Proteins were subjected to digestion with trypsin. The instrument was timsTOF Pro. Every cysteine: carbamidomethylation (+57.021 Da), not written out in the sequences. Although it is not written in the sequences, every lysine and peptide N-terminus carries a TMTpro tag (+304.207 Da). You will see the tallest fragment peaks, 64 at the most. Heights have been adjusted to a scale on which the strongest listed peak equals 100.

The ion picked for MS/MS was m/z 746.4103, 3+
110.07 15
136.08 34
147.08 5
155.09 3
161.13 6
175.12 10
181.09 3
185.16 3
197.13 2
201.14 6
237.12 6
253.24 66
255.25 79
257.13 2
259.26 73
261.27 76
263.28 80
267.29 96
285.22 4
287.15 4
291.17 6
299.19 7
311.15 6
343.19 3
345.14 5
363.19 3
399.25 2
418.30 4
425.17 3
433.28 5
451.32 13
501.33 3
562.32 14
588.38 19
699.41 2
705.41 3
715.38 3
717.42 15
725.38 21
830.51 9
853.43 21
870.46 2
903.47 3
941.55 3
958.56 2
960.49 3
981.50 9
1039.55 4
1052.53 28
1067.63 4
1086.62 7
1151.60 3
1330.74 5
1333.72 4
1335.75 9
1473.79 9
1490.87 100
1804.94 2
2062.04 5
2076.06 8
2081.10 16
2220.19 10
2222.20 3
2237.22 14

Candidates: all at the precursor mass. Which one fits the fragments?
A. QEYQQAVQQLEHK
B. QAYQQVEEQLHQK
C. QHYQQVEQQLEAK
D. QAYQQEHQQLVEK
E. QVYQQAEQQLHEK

Answer: A, QEYQQAVQQLEHK. How many b and y ions match? 13 for A, 5 for B, 3 for C, 4 for D and 9 for E.

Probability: 99%
Assignments: imm(H) at 110.07, imm(Y) at 136.08, y1 at 451.32, b2 at 562.32, y2 at 588.38, y3-H2O at 699.41, y3 at 717.42, b3 at 725.38, y4 at 830.51, b4 at 853.43, y5-NH3 at 941.55, y5 at 958.56, b5 at 981.50, b6 at 1052.53, y6 at 1086.62, b7 at 1151.60, y12 at 1804.94, precursor at 2237.22